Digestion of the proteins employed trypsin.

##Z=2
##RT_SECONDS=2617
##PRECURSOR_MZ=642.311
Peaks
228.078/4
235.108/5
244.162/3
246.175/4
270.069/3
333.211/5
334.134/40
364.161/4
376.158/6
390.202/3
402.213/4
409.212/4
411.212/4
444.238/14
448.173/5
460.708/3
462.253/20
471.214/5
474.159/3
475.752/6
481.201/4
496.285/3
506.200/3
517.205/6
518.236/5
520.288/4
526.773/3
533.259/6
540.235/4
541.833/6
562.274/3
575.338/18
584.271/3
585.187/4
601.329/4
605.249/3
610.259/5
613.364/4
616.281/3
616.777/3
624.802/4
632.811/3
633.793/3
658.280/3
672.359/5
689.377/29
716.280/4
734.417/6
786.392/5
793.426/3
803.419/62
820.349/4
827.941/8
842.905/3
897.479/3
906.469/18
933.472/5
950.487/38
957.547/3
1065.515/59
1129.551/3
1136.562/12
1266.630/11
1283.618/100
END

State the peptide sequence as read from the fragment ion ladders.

The precursor's neutral mass is 1282.607 Da, given m/z 642.311 and charge 2+.

The y series goes from the C-terminus, and its starting value is water plus a proton (19.018):
y 333.211: +314.193 = a gap (could be K + W, in either order)
y 462.253: +129.042 = E
y 575.338: +113.085 = L/I
y 689.377: +114.039 = N
y 803.419: +114.042 = N
y 950.487: +147.068 = F
y 1065.515: +115.028 = D
y 1136.562: +71.047 = A
Beyond the last y ion, up to the whole peptide (MH+): 147.05 = F

Reading from the N-terminal end, the b series starts at a proton (1.007):
b 334.134: +333.127 = a gap (could be M(+15.99) + W, in either order)
b 481.201: +147.067 = F

Combined: FADFNNLE[gap 314.193]. These steps give only the mass of each gap. Leu and Ile weigh the same, so both are written L.

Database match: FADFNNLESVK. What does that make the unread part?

314.193 Da is SVK, whose residues add up to 314.195.
Total: 1282.619 Da calculated, 1282.607 Da from the precursor.

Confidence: 99%
Identified fragments: 333.211 is y3 | 334.134 is b3 | 376.158 is internal-FNN | 402.213 is y7^2 | 444.238 is y4-H2O | 462.253 is y4 | 471.214 is internal-NNLE | 475.752 is y8^2 | 481.201 is b4 | 533.259 is y9^2 | 575.338 is y5 | 633.793 is p-NH3^2 | 672.359 is y6-NH3 | 689.377 is y6 | 786.392 is y7-NH3 | 803.419 is y7 | 933.472 is y8-NH3 | 950.487 is y8 | 1065.515 is y9 | 1136.562 is y10 | 1283.618 is p